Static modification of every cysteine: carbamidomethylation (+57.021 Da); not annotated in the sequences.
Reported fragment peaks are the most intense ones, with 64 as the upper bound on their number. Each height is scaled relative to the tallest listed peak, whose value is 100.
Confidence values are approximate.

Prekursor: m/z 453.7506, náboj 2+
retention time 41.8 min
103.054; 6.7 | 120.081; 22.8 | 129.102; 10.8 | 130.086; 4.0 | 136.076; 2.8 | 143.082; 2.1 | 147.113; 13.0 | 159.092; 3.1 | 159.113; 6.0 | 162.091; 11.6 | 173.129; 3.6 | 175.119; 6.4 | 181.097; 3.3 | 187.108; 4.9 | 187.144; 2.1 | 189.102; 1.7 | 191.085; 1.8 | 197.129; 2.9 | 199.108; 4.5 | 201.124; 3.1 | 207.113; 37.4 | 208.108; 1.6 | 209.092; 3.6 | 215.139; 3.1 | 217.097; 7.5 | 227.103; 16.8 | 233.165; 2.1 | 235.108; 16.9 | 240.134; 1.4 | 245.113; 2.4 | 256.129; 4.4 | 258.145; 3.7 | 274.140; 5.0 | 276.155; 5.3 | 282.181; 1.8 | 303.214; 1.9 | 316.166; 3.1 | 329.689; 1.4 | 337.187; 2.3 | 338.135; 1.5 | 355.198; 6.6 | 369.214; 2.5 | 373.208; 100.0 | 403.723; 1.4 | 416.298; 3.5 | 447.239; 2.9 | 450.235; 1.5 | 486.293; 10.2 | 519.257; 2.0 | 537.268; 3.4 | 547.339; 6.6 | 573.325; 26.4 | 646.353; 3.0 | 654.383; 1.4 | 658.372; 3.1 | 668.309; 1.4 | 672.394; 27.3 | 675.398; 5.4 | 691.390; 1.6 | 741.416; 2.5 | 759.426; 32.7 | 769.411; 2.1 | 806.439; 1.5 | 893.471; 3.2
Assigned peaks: [(120.081, "imm. F"), (129.102, "y1-H2O"), (130.086, "y1-NH3"), (147.113, "y1"), (159.113, "int(SV-CO)"), (173.129, "int(SL-CO)"), (187.108, "int(SV)"), (199.108, "int(PE-CO)"), (201.124, "int(SL)"), (207.113, "a2"), (209.092, "int(PE-H2O)"), (217.097, "b2-H2O"), (227.103, "int(PE)"), (235.108, "b2"), (256.129, "int(SVS-H2O)"), (258.145, "y2-H2O"), (274.140, "int(SVS)"), (276.155, "y2"), (316.166, "b3-H2O"), (355.198, "y3-H2O"), (373.208, "y3"), (486.293, "y4"), (573.325, "y5"), (654.383, "y6-H2O"), (672.394, "y6"), (741.416, "y7-H2O"), (759.426, "y7")]
Call: FSVSLPEK
ID confidence: 99%
Mods: none
Calculated monoisotopic mass: 905.4858 Da
Error: +0.9 ppm
Residues whose order the peaks leave open: none

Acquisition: Species listed for the study: Sulfurospirillum multivorans and Sulfurospirillum cavolei NBRC 109482. Conditions of this sample: material: cells; extract: crude extract, short SDS gel cleanup. Peptides were generated by digestion with trypsin. The fragmentation method was HCD, and the measurements were made on Orbitrap Fusion.